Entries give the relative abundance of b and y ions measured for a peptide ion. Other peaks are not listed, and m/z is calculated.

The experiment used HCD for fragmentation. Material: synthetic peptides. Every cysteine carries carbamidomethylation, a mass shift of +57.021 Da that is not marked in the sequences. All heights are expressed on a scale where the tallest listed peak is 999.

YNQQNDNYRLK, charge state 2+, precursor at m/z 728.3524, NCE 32
147.11 150 y1
260.20 160 y2
278.11 689 b2
347.21 20 y5²⁺
404.72 20 y6²⁺
406.17 340 b3
416.30 280 y3
461.74 30 y7²⁺
525.77 80 y8²⁺
534.23 80 b4
579.36 240 y4
589.80 270 y9²⁺
598.76 40 b9²⁺
646.82 450 y10²⁺
648.27 20 b5
655.30 20 b10²⁺
693.40 679 y5
763.30 40 b6
808.43 400 y6
922.47 999 y7
1050.53 779 y8
1178.59 370 y9
1196.51 80 b9
1292.63 70 y10
1309.59 20 b10

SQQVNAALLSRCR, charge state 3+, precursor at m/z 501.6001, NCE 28
175.12 20 y1
216.10 220 b2
344.16 40 b3
402.73 10 y6²⁺
438.25 30 y7²⁺
473.77 50 y8²⁺
530.79 300 y9²⁺
580.32 430 y10²⁺
644.35 999 y11²⁺
691.37 40 y5

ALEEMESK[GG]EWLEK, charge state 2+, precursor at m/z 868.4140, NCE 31
147.11 300 y1
185.13 929 b2
276.16 400 y2
314.17 450 b3
389.24 380 y3
443.21 390 b4
574.25 100 b5
575.32 589 y4
647.31 150 y9²⁺
703.30 90 b6
704.36 390 y5
711.83 120 y10²⁺
776.35 170 y11²⁺
832.90 90 y12²⁺
946.50 240 y6
1033.53 999 y7
1161.51 60 b9
1162.57 799 y8
1293.61 729 y9
1347.59 50 b10
1422.66 360 y10
1460.67 70 b11
1551.70 230 y11

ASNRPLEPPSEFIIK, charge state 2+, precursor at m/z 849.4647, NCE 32
147.11 350 y1
260.20 440 y2
373.28 90 y3
429.22 160 b4
433.23 70 b8²⁺
481.76 60 b9²⁺
520.35 100 y4
525.27 40 b10²⁺
589.79 290 b11²⁺
639.36 70 b6
663.33 380 b12²⁺
719.87 90 b13²⁺
768.40 999 b7
776.41 30 b14²⁺
865.45 50 b8
930.53 230 y8
962.51 20 b9
1049.54 40 b10
1178.58 579 b11
1269.71 60 y11
1325.65 460 b12
1438.73 320 b13
1551.82 100 b14

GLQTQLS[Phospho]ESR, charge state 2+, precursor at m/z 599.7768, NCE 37
171.11 160 b2
175.12 999 y1
262.15 290 y2
299.17 100 b3
391.19 160 y3

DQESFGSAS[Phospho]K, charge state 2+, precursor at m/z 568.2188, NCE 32
147.11 210 y1
244.09 999 b2
314.11 80 y2
373.14 180 b3
529.20 190 y5
676.27 190 y6
763.30 340 y7
892.34 140 y8

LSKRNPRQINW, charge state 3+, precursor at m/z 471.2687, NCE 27
201.12 10 b2
205.10 160 y1
319.14 30 y2
426.76 20 b7²⁺
490.79 40 b8²⁺
547.33 170 b9²⁺
560.28 10 y4
604.35 999 b10²⁺
606.34 60 y9²⁺
649.86 150 y10²⁺

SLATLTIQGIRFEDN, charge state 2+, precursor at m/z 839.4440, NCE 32
133.06 70 y1
201.12 789 b2
248.09 140 y2
272.16 380 b3
373.21 350 b4
377.13 20 y3
486.29 90 b5
489.74 10 y8²⁺
524.20 40 y4
587.34 90 b6
680.30 450 y5
700.42 20 b7
793.38 130 y6
850.41 759 y7
885.50 20 b9
978.46 779 y8
1091.55 549 y9
1154.69 110 b11
1192.60 999 y10
1301.76 30 b12
1305.68 290 y11
1406.73 180 y12
1430.80 40 b13
1477.76 110 y13
1545.83 20 b14

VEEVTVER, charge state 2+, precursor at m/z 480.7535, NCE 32
175.12 200 y1
229.12 470 b2
252.64 20 y4²⁺
304.16 90 y2
358.16 150 b3
403.23 130 y3
504.28 509 y4
603.35 410 y5
732.39 999 y6
861.43 410 y7

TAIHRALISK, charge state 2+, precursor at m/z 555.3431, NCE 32
147.11 819 y1
173.09 380 b2
234.14 869 y2
286.18 70 b3
325.69 120 b6²⁺
347.23 190 y3
382.23 579 b7²⁺
412.76 190 y7²⁺
438.77 280 b8²⁺
469.30 679 y8²⁺
482.29 100 b9²⁺
504.82 260 y9²⁺
531.35 90 y5
579.34 130 b5
650.37 90 b6
687.45 130 y6
763.46 490 b7
824.51 789 y7
876.54 999 b8
937.59 280 y8
963.57 160 b9

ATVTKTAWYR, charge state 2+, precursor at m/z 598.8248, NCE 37
173.09 250 b2
175.12 290 y1
272.16 30 b3
338.18 70 y2
373.21 40 b4
412.72 50 y6²⁺
463.25 80 y7²⁺
512.78 30 y8²⁺
524.26 120 y3
563.31 60 y9²⁺
595.30 280 y4
602.35 10 b6
696.35 999 y5
824.44 490 y6
925.49 759 y7
1024.56 200 y8

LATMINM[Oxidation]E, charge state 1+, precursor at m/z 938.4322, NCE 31
185.13 200 b2
286.18 629 b3
295.10 450 y2
409.14 999 y3
417.22 589 b4
522.22 330 y4
530.30 210 b5